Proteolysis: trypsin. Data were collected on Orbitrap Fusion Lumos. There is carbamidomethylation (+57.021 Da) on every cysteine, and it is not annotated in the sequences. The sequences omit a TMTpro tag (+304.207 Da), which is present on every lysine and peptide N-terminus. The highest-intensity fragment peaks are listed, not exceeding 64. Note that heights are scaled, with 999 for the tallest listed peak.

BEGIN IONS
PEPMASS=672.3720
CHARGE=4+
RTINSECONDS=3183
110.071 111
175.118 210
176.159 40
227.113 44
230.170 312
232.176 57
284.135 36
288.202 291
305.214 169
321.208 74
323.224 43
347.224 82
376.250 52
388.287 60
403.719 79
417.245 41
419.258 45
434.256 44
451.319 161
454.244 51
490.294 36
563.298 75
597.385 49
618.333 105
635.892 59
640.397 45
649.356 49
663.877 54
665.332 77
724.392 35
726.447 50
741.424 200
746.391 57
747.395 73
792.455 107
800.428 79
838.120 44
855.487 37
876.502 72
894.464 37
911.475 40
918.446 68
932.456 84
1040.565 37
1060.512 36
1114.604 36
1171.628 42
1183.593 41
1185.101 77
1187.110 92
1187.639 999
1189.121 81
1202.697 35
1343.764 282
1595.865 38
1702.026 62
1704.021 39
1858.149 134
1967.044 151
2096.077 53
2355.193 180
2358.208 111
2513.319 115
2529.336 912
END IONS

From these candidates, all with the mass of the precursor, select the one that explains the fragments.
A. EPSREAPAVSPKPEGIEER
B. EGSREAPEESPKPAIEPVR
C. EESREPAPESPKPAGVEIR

C fits best. Count the b and y ions that match: 4 for A, 3 for B and 15 for C.

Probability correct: 99%
Ion assignments:
y2 288.202
y1 175.118
y7 741.424
intact tag 305.214
y12 2+ 792.455
b17 3+ 800.428
b4 2+ 403.719
b9 2+ 665.332
b2 563.298
y14 2+ 876.502
b5-NH3 918.446
y9 2+ 635.892
b12 3+ 649.356
b1 434.256
b18 3+ 838.120
y3 417.245
b8-NH3 1183.593
b15 3+ 724.392